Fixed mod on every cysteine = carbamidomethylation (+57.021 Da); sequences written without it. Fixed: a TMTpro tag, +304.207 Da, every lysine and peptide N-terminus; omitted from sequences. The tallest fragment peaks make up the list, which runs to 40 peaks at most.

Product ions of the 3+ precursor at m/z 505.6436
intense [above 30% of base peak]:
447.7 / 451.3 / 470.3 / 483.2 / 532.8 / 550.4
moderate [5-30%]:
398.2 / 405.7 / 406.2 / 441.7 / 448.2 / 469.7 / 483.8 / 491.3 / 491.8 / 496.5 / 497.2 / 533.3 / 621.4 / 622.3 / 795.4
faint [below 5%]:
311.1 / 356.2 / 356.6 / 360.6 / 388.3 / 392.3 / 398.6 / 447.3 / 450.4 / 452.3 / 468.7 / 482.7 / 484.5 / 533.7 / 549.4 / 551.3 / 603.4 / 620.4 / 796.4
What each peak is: y1 451.3; y2 550.4; y3 621.4; b5 795.4; b5^2 398.2; b6^2 447.7; b7^2 483.2; b8^2 532.8; y3-H2O 603.4; y1+i 452.3; y2+i 551.3; y3+i 622.3; b5+i 796.4
Peptide matches:
#1 GTFNAVAVK, probability 0.98
Formula: C57[13C]14H117N13[15N]4O18 | Mass error: -1.6 ppm | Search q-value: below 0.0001 | Neutral mass: 1513.909 Da | Order not shown by the fragments: G1-A5

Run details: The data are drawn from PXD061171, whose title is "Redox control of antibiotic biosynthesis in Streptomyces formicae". Sample source (organism): Streptomyces formicae. Sample conditions: material: whole-cell biomass; medium: SFM agar; time: 5 days growth. Proteolysis was carried out with trypsin. Fragmentation was carried out by CID, with Orbitrap Eclipse as the instrument. Fragment tolerance: 0.5 m/z.